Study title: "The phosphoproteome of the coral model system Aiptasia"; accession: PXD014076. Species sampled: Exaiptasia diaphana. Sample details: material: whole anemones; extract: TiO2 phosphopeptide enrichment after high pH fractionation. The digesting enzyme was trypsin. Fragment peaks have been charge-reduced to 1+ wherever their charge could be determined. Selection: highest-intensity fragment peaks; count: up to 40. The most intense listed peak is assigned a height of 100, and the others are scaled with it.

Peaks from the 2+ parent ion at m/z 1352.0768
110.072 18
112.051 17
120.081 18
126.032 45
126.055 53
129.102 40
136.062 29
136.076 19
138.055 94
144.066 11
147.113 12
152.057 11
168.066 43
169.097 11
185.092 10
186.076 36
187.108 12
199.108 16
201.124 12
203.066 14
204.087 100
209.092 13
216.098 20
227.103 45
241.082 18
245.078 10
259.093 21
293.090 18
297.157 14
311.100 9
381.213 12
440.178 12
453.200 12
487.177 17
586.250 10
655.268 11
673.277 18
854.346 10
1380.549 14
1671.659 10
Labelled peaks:
- y1+, 147.113
- y3+, 381.213
- b2+, 203.066
- y1-H2O+, 129.102
- b5-H2O+, 487.177
- b6-H2O+, 586.250
- b7-H2O+, 673.277
- immonium F, 120.081
What it could be: {"DSSQSVSVEIIDDTEDENDNESFK picked at isotope +1": 0.35, "DSSQSVSVEIIDDTEDENDN(+0.98)ESFK": 0.10, "DSSQSVSVEIIDDTEDEN(+0.98)DNESFK": 0.10}
The extra dalton could be deamidation or an isotope peak.